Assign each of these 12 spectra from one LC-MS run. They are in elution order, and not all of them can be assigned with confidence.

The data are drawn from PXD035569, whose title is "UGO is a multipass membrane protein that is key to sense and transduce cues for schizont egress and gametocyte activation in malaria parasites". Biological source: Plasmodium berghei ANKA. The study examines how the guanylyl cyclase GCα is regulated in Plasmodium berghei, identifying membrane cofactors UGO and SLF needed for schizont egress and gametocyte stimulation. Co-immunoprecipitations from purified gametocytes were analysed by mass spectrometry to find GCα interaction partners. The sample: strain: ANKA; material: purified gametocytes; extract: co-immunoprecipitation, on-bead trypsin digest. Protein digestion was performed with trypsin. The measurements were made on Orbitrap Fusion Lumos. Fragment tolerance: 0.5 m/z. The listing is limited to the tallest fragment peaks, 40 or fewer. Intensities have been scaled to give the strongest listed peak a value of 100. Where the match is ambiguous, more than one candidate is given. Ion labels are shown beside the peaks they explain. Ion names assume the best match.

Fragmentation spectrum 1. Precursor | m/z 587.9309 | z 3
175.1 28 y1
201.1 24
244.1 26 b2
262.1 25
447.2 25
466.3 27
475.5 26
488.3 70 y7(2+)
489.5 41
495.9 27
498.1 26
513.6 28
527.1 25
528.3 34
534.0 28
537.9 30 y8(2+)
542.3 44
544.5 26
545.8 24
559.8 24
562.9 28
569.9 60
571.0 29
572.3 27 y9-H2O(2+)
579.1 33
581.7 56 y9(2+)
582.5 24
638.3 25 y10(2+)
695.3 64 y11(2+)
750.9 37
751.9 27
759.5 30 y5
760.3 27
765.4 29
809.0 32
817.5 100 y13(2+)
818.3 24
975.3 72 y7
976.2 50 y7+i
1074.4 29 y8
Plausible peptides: {"KDENNSVSEHE[Carbamidomethyl]NFR": 0.40, "KDENNSVSEH[Carbamidomethyl]ENFR": 0.30}
Localization is not certain.

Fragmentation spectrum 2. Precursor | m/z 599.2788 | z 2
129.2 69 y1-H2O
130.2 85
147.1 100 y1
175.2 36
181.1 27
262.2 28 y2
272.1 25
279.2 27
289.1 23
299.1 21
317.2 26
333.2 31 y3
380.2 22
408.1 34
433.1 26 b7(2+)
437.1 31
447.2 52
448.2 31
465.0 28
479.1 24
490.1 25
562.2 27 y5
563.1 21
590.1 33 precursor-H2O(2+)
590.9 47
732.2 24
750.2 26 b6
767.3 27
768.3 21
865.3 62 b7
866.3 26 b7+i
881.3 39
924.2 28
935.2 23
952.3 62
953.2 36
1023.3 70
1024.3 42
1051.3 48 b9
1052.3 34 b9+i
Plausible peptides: {"QTRYSNN[Deamidated]ADK": 0.85, "QTRYSN[Deamidated]NADK": 0.10}
Localization is not certain.

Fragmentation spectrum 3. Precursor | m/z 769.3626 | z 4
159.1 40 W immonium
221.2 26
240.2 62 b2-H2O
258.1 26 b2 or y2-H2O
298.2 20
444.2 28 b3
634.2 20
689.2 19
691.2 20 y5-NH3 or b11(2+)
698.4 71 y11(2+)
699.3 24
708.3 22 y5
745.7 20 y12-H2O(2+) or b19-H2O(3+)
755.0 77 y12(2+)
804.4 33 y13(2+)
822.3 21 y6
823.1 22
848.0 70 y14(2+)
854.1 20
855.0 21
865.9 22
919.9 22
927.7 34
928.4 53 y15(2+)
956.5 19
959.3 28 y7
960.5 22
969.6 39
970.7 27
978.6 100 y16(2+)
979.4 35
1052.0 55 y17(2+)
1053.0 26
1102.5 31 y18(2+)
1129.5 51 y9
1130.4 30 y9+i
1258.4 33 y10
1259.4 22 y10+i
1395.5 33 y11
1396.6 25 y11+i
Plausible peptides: {"EKWQQGNTFTC[Carbamidomethyl]SVLHEGLHNH[Carbamidomethyl]HTEK": 0.25, "EKWQQGNTFTC[Carbamidomethyl]SVLHEGLHNHH[Carbamidomethyl]TEK": 0.25, "EKWQQGNTFTC[Carbamidomethyl]SVLHEGLHNHHTE[Carbamidomethyl]K": 0.15}
Localization is not certain.

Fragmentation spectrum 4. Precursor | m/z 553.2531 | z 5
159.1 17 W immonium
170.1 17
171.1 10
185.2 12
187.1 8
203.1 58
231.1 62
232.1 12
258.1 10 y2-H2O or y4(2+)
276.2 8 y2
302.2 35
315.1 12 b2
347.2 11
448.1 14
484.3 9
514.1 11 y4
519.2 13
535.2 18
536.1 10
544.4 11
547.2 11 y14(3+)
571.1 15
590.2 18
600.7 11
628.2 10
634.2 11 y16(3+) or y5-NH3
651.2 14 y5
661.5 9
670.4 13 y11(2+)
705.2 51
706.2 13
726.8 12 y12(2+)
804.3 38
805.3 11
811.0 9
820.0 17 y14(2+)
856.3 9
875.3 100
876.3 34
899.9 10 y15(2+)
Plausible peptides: {"WQQGN[Deamidated]TFTC[Carbamidomethyl]SVLHEGLHN[Deamidated]HHTEK": 0.45, "WQQ[Deamidated]GNTFTC[Carbamidomethyl]SVLHEGLHN[Deamidated]HHTEK": 0.30, "WQ[Deamidated]QGNTFTC[Carbamidomethyl]SVLHEGLHN[Deamidated]HHTEK": 0.10}
Localization is not certain.

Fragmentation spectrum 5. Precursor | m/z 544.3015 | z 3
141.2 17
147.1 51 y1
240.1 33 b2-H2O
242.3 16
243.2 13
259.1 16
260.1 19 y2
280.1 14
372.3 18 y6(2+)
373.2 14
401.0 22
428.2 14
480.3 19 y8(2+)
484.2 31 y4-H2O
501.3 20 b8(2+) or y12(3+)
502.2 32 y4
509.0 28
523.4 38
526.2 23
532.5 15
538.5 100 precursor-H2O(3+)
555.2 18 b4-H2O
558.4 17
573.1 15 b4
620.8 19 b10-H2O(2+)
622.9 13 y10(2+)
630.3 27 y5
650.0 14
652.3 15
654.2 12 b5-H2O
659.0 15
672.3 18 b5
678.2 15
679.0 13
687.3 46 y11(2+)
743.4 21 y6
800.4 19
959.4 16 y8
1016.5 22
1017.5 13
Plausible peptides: {"EKEE[Carbamidomethyl]VSELKELLK": 0.60, "EKE[Carbamidomethyl]EVSELKELLK": 0.10}
Localization is not certain.

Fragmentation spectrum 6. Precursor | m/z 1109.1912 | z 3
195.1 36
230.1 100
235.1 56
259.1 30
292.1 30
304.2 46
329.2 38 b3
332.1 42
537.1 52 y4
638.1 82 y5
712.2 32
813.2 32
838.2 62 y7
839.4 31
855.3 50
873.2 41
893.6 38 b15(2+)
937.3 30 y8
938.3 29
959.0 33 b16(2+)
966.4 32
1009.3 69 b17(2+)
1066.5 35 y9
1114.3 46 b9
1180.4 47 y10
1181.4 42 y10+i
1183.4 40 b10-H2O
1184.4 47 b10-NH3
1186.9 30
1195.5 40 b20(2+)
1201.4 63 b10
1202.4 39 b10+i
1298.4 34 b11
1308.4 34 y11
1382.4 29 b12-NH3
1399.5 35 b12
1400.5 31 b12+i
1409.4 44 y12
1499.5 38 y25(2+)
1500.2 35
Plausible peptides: {"TQVPH[Carbamidomethyl]VYTMSPTKEEMTQNEVSITC[Carbamidomethyl]MVK": 0.55, "TQVPHVYTM[Carbamidomethyl]SPTKEEMTQNEVSITC[Carbamidomethyl]MVK": 0.05}
Localization is not certain.

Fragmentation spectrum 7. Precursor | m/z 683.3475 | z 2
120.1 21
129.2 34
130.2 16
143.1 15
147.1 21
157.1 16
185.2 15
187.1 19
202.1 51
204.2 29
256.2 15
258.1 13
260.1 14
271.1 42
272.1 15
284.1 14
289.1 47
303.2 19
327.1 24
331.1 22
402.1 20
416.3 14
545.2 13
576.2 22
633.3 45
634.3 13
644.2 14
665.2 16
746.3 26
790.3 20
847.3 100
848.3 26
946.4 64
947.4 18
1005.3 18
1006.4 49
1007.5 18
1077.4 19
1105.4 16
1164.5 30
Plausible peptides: unassigned

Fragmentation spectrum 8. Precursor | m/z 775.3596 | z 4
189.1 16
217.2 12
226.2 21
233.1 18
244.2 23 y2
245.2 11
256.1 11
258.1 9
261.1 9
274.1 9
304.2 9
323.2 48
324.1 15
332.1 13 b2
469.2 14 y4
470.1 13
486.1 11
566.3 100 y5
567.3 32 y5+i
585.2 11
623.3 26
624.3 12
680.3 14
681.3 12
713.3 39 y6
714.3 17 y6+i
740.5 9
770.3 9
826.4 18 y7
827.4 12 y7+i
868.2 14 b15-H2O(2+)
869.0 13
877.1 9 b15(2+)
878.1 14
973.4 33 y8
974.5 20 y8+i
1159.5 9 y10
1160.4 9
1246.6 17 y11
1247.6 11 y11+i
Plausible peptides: {"[Carbamidomethyl]-NC[Carbamidomethyl]GGDC[Carbamidomethyl]KPC[Carbamidomethyl]IC[Carbamidomethyl]TGSEVSSVFIFPPKPK": 0.10, "NC[Carbamidomethyl]GGDC[Carbamidomethyl]KPC[Carbamidomethyl]IC[Carbamidomethyl]TGSE[Carbamidomethyl]VSSVFIFPPKPK": 0.10, "NC[Carbamidomethyl]GGDC[Carbamidomethyl]K[Carbamidomethyl]PC[Carbamidomethyl]IC[Carbamidomethyl]TGSEVSSVFIFPPKPK": 0.10, "NC[Carbamidomethyl]GGD[Carbamidomethyl]C[Carbamidomethyl]KPC[Carbamidomethyl]IC[Carbamidomethyl]TGSEVSSVFIFPPKPK": 0.05}
Localization is not certain.

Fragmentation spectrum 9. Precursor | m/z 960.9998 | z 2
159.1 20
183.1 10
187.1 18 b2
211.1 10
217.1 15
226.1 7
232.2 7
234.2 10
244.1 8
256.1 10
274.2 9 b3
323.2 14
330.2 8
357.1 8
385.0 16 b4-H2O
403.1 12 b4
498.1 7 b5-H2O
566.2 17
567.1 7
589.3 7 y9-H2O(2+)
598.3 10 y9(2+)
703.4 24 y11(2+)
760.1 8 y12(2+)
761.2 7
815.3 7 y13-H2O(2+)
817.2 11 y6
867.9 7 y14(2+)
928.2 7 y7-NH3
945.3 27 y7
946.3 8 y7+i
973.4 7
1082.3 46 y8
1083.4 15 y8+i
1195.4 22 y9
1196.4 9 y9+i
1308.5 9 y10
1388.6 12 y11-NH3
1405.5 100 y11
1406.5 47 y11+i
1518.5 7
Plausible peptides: {"SVSELPILHQD[Carbamidomethyl]WLNGR": 0.70}

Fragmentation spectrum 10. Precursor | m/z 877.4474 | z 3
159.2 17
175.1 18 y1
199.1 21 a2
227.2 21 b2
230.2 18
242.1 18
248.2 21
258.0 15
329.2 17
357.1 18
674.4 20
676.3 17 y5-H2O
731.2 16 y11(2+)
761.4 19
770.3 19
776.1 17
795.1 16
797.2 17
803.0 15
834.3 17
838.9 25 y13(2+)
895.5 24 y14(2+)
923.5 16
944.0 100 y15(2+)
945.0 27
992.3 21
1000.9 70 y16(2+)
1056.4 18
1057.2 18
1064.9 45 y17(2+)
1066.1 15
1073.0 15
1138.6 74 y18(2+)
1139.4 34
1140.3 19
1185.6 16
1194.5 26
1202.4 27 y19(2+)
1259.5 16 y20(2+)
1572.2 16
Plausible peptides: {"ILQFQNPLSENNPLRD[Carbamidomethyl]ENYLR": 0.30, "ILQFQNPLSENNPLRDE[Carbamidomethyl]NYLR": 0.25, "ILQFQNPLSE[Carbamidomethyl]NNPLRDENYLR": 0.15}
Localization is not certain.

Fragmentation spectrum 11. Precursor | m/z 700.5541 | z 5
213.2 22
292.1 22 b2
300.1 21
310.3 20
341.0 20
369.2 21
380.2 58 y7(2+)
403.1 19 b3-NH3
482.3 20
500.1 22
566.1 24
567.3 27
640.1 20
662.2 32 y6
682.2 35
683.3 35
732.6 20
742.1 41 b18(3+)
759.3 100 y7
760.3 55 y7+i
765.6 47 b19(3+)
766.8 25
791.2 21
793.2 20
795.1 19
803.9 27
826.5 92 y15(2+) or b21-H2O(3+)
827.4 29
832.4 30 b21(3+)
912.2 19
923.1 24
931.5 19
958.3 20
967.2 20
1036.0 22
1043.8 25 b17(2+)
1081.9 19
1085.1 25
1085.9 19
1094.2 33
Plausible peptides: {"YKQESYDQNILHNPDIQHALSMIPSDSIIK selected as M+1": 0.90}

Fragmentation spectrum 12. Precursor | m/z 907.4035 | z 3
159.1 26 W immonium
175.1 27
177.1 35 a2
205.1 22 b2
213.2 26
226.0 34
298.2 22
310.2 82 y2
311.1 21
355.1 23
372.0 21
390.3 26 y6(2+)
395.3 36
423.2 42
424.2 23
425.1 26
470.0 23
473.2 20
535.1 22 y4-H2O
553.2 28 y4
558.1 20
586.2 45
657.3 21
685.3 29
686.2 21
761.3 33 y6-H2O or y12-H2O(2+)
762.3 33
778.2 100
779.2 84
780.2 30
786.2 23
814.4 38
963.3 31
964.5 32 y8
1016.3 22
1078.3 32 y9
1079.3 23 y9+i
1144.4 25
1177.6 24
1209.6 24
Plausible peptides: {"GFYPPDIYVEWQM[Oxidation]NGQPQ[Deamidated]ENYK": 0.35, "GFYPPDIYVEWQM[Oxidation]N[Deamidated]GQPQENYK": 0.25, "GFYPPDIYVEWQM[Oxidation]NGQPQEN[Deamidated]YK": 0.20}
Localization is not certain.